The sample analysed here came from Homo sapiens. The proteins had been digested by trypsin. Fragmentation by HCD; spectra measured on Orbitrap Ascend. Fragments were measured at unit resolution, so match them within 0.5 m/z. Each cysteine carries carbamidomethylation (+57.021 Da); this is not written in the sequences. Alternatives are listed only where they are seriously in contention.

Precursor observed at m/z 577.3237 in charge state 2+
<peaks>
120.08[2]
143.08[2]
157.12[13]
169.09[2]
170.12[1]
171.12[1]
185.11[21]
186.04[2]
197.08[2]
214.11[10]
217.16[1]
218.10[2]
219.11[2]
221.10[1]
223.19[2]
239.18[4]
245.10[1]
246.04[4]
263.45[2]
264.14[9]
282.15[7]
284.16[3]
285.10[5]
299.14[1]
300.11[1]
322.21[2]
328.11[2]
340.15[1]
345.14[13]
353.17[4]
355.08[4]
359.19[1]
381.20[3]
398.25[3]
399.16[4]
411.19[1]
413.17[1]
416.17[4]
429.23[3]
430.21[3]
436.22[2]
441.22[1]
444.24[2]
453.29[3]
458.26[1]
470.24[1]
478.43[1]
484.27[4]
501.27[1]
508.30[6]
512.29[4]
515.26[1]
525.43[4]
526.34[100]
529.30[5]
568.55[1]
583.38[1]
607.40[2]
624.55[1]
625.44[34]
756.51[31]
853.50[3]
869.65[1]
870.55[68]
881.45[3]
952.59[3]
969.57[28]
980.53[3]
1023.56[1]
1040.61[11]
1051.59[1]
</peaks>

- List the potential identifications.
  DGQPQVVRVR, very likely, 95%

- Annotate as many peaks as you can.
  526.34 b5+, 625.44 b6+, 756.51 y6+, 157.12 y1-H2O+, 508.30 b5-H2O+, 529.30 y4+, 512.29 y4-NH3+, 381.20 b4-NH3+, 398.25 b4+, 853.50 y7+, 284.16 b3-NH3+

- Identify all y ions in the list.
  y4, y6 and y7.

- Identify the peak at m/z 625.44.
  m/z 625.44 is due to b6+, that is, the first 6 residues (DGQPQV), charge 1+.